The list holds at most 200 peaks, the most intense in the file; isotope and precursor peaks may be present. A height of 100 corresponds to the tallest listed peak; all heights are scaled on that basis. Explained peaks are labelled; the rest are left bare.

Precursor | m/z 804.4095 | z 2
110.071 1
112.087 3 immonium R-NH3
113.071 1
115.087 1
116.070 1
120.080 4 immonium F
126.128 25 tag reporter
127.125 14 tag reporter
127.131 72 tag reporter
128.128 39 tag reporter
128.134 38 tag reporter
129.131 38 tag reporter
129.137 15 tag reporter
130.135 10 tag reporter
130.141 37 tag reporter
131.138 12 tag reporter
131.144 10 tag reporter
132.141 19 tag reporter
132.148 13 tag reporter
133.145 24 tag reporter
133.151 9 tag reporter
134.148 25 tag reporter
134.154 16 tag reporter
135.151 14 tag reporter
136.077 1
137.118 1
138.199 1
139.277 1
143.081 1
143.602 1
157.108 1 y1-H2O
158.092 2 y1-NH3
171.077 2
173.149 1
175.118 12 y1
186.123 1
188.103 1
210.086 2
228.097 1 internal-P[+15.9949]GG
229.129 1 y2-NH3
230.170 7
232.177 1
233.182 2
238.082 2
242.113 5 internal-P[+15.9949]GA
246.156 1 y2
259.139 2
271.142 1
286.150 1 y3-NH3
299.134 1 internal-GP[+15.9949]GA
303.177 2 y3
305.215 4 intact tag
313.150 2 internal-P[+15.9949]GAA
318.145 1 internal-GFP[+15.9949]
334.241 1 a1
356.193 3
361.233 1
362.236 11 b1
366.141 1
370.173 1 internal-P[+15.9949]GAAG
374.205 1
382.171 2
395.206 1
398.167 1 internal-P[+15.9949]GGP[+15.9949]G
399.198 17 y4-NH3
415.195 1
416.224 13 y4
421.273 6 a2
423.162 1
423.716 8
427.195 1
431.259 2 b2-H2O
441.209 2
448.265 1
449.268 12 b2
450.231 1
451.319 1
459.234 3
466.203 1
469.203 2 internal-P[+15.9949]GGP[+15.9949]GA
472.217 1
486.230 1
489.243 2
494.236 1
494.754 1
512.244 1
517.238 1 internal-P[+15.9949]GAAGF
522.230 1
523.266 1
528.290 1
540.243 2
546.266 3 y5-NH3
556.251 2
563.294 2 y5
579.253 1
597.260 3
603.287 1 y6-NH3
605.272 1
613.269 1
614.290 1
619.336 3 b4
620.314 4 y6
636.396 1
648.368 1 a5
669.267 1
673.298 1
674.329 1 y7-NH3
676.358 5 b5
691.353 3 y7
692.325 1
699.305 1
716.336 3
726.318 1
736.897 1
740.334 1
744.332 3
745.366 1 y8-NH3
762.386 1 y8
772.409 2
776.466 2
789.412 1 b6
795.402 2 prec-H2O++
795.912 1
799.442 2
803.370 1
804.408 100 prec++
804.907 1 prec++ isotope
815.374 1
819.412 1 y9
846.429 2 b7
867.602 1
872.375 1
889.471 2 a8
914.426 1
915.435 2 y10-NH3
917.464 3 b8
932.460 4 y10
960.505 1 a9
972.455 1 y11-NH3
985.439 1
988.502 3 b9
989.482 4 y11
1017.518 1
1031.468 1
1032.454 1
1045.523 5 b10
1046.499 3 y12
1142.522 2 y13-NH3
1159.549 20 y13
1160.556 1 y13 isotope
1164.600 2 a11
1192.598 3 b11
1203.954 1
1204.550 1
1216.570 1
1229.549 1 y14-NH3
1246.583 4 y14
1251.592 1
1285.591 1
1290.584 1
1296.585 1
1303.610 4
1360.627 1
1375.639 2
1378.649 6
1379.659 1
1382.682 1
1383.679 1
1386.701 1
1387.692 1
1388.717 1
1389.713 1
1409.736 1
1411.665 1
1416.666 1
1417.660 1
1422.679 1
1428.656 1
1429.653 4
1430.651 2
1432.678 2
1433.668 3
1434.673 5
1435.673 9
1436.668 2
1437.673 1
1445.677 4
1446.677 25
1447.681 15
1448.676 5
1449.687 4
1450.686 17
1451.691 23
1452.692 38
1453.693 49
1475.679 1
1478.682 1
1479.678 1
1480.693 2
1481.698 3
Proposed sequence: [+304.2071]-GSP[+15.9949]GGP[+15.9949]GAAGFP[+15.9949]GAR
Est. probability: 90%
Modifications: a TMTpro tag on the N-terminus, oxidation on P3, oxidation on P6 and oxidation on P12 | Monoisotopic mass: 1606.8024 Da | Precursor mass error: +1.3 ppm | Share of listed intensity explained: 68% | Protein's organism: Homo sapiens | Neutral mass: 1606.804 Da | Order not fixed by the main ion series: none

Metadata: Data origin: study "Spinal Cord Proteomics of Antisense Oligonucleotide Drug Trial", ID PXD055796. The origin of the sample is Homo sapiens. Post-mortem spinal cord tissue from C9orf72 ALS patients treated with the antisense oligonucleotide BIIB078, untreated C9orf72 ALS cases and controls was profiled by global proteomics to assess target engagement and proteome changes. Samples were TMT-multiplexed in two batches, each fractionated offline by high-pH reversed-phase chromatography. The sample: run type: fraction series; material: spinal cord tissue; extract: high-pH reversed-phase peptide fraction; fraction: 62. Protease for the digest: trypsin. Tandem mass spectra were obtained on Orbitrap Astral by means of HCD fragmentation.